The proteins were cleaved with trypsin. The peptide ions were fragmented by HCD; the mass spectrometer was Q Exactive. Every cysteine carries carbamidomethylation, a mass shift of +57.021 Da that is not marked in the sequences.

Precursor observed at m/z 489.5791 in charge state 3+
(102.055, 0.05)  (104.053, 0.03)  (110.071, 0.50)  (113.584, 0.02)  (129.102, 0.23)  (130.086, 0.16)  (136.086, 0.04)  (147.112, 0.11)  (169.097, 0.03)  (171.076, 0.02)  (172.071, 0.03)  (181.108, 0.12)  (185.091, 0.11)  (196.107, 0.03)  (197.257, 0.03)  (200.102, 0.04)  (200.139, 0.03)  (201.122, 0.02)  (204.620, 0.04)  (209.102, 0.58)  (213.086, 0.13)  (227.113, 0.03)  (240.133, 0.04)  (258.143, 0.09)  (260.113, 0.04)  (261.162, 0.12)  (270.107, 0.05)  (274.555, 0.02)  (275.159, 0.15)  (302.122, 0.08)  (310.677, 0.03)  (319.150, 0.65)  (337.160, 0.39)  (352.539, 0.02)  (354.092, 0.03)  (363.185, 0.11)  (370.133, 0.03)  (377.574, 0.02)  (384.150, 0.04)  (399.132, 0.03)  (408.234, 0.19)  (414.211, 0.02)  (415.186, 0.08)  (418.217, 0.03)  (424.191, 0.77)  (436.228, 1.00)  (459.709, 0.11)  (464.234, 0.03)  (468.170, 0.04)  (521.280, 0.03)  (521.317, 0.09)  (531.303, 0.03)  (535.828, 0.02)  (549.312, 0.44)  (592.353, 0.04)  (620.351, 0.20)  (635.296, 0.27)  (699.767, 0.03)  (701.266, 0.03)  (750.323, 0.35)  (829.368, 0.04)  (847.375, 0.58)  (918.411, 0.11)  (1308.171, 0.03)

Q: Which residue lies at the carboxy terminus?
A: K, lysine.

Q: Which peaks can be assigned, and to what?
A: [(147.112, "y1"), (363.185, "y3"), (464.234, "y4"), (635.296, "y6"), (750.323, "y7"), (847.375, "y8"), (424.191, "y8++"), (918.411, "y9"), (459.709, "y9++"), (209.102, "b2"), (337.160, "b3"), (436.228, "b4"), (549.312, "b5"), (275.159, "b5++"), (620.351, "b6"), (310.677, "b6++"), (129.102, "y1-H2O"), (130.086, "y1-NH3"), (258.143, "y2-H2O"), (829.368, "y8-H2O"), (415.186, "y8-H2O++"), (319.150, "b3-H2O"), (418.217, "b4-H2O"), (531.303, "b5-H2O"), (181.108, "a2"), (408.234, "a4"), (521.317, "a5"), (592.353, "a6"), (169.097, "int AP"), (172.071, "int GN"), (185.091, "int PD-CO"), (200.102, "int AQ"), (213.086, "int PD"), (270.107, "int PDG"), (384.150, "int PDGN"), (102.055, "imm E"), (110.071, "imm H")]

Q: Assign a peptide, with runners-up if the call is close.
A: HAQVIAPDGNTSEK - 99%